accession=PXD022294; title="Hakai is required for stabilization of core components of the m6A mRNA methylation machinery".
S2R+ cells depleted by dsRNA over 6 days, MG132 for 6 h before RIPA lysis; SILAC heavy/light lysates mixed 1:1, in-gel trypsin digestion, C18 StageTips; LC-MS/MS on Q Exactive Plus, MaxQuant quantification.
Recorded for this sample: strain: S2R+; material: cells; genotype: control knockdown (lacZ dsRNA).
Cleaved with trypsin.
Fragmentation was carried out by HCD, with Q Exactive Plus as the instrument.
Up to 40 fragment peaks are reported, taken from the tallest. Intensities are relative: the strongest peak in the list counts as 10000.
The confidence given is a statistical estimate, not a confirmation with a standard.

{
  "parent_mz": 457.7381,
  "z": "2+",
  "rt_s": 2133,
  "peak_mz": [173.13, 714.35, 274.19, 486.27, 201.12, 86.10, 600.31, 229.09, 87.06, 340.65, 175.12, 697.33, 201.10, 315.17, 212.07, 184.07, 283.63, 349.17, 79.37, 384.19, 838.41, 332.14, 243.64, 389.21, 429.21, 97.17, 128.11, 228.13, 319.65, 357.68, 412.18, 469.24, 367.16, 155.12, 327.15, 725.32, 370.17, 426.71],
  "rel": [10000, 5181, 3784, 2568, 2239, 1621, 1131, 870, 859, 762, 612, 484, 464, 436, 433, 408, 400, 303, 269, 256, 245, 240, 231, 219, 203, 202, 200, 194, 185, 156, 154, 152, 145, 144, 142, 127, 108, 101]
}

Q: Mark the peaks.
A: 175.12 y1, 274.19 y2, 389.21 y3, 486.27 y4, 243.64 y4++, 600.31 y5, 714.35 y6, 357.68 y6++, 201.12 b2, 315.17 b3, 429.21 b4, 469.24 y4-NH3, 697.33 y6-NH3, 349.17 y6-NH3++, 412.18 b4-NH3, 173.13 a2, 201.10 int NN-CO, 228.13 int IN, 229.09 int NN, 86.10 L/I immonium, 87.06 N immonium

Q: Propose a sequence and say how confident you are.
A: {"SINNPDVR": 0.99}

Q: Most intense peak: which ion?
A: The identity of the m/z 173.13 peak is a2: the first 2 residues (SI), charge 1+, minus CO.